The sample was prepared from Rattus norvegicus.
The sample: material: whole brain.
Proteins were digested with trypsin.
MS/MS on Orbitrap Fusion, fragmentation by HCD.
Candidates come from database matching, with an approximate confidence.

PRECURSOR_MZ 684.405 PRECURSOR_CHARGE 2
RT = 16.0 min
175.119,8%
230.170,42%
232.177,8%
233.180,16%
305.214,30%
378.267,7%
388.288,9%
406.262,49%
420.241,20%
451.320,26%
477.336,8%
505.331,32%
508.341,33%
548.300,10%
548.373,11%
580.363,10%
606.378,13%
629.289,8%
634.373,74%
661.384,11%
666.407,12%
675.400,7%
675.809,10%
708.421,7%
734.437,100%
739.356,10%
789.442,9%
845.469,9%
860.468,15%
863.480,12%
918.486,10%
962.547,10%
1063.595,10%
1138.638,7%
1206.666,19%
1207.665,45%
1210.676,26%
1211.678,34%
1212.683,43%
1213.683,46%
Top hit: [+304.2071]-LSEPEGK[+304.2071], probability 80%
Measured neutral mass: 1366.795 Da
Peaks accounted for:
* 734.437 = y4
* 634.373 = b3
* 508.341 = y2
* 505.331 = b2
* 305.214 = intact tag
* 451.320 = y1
* 860.468 = b5
* 606.378 = a3
* 863.480 = y5
* 845.469 = y5-H2O
* 477.336 = a2
* 675.400 = p-H2O^2